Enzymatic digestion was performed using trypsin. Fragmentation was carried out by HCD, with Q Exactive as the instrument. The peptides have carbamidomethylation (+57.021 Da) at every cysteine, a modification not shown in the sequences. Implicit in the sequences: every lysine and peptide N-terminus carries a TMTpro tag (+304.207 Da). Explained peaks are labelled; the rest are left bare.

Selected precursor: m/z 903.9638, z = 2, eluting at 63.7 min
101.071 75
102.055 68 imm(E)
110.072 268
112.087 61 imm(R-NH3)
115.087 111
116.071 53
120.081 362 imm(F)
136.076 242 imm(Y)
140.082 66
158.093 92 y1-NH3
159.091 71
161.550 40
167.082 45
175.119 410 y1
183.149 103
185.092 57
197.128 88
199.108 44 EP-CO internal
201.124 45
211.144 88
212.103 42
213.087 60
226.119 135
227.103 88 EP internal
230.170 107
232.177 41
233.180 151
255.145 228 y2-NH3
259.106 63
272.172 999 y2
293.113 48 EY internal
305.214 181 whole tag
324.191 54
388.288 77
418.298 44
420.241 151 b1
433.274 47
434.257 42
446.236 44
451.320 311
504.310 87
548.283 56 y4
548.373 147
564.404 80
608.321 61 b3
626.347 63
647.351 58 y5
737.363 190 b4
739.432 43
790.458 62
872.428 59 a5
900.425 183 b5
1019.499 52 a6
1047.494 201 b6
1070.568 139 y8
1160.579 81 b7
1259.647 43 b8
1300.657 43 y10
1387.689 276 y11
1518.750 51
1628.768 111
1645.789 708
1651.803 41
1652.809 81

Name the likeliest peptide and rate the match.
DSTEYFIVFEPR - 0.99

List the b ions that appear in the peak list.
b1, b3, b4, b5, b6, b7 and b8.

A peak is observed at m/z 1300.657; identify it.
m/z 1300.657 is assigned as y10, that is, the last 10 residues (TEYFIVFEPR), charge 1+.

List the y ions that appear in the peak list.
y1, y2, y4, y5, y8, y10 and y11.